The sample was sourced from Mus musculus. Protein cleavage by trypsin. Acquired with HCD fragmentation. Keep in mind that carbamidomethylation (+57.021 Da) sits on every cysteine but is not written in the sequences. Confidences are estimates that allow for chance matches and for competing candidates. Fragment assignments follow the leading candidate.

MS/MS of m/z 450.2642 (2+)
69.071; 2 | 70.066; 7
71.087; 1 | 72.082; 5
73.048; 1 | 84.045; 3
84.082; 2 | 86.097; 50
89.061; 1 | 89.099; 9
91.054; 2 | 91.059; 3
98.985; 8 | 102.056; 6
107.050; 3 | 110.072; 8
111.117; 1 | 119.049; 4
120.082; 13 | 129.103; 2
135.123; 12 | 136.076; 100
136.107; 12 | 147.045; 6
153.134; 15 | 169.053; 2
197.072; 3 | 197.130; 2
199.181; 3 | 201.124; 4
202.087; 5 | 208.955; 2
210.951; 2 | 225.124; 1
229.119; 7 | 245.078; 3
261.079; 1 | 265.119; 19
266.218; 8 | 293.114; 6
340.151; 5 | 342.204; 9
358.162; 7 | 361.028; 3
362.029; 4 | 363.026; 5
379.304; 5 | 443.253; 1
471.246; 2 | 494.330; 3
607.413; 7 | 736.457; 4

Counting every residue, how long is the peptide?
7 amino acid residues.

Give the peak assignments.
y1: 153.134
y2: 266.218
y3: 379.304
y4: 494.330
y5: 607.413
b2: 293.114
y1-H2O: 135.123
y1-NH3: 136.107
a1: 102.056
a2: 265.119
internal ID-CO: 201.124
internal ID: 229.119
internal IDL: 342.204
E-H2O immonium: 84.045
L/I immonium: 86.097
Y immonium: 136.076

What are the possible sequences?
EYIDLLK[+6.0201]
Confidence: highly likely, 95%

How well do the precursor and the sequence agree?
That is an error of +3.5 ppm, since the calculated m/z is 450.2626.

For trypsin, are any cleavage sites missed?
No missed sites.